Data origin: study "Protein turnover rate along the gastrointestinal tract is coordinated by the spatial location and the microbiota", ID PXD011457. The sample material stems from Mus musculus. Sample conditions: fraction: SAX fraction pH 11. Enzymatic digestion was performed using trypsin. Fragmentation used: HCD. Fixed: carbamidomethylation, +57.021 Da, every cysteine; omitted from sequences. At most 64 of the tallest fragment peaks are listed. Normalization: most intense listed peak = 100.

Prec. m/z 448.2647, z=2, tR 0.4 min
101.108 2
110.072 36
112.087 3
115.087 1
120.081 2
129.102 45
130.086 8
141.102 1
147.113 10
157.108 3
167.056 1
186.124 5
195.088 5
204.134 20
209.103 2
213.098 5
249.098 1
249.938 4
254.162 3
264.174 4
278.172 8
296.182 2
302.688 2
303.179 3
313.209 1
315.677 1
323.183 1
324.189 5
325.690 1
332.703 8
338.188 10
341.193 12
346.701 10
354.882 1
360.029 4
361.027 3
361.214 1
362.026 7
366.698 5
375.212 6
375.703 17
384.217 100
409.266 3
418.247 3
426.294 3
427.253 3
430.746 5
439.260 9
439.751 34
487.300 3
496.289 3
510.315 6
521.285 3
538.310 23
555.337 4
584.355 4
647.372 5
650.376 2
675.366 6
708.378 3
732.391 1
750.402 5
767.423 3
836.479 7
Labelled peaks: K immonium at 101.108 | H immonium at 110.072 | R-NH3 immonium at 112.087 | y1-H2O at 129.102 | y1-NH3 at 130.086 | y1 at 147.113 | y2-H2O at 186.124 | internal HG at 195.088 | y2 at 204.134 | b4(2+) at 278.172 | b2-NH3 at 296.182 | b2 at 313.209 | y3-H2O at 323.183 | b5-NH3(2+) at 338.188 | y3 at 341.193 | b5(2+) at 346.701 | b6-NH3(2+) at 366.698 | b6(2+) at 375.212 | b3-NH3 at 409.266 | b3 at 426.294 | precursor-H2O(2+) at 439.260 | precursor-NH3(2+) at 439.751 | b4-NH3 at 538.310 | b4 at 555.337 | b5-NH3 at 675.366 | b6-NH3 at 732.391
Match: RRLEHGK
Probability correct: 99%
Lower-ranked matches: none
Theoretical neutral mass: 894.5148 Da; Precursor error: +0.1 ppm; Matched intensity: 54%; Backbone bonds with an ion: 5 of 6; Taxon: Mus musculus; Measured neutral mass: 894.515 Da; Order not shown by the fragments: none